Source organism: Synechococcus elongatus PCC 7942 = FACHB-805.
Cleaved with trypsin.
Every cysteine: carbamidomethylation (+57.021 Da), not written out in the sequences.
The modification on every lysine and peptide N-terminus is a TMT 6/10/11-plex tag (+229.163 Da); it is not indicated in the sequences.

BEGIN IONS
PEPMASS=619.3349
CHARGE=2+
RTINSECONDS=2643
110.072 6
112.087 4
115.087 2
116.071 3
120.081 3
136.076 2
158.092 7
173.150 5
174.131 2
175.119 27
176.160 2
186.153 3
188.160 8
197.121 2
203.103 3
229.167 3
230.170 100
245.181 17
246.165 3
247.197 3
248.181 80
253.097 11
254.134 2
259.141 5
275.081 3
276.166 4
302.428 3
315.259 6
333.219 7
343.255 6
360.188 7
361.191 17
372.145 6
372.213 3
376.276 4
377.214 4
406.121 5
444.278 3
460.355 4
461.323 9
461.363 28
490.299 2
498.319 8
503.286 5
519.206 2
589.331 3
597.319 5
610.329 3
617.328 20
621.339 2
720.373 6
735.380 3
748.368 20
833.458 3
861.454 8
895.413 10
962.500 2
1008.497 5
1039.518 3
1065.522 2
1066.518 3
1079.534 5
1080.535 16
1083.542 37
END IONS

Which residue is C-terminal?
Arginine, symbol R.

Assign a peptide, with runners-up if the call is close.
LCNMITTR (confident)

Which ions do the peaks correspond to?
imm. R-17 112.087 | y1-17 158.092 | y1 175.119 | cleaved tag 230.170 | y2-17 259.141 | y2 276.166 | a1 315.259 | b1 343.255 | y3-17 360.188 | y3 377.214 | CNM internal 406.121 | y4 490.299 | b2 503.286 | CNMI internal 519.206 | a3 589.331 | p-18^2 610.329 | b3 617.328 | y5 621.339 | a4 720.373 | y6 735.380 | b4 748.368 | a5 833.458 | b5 861.454 | y7 895.413 | b6 962.500

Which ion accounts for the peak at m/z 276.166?
The ion at m/z 276.166 is y2, corresponding to the last 2 residues (TR), charge 1+.

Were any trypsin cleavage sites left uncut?
There are none.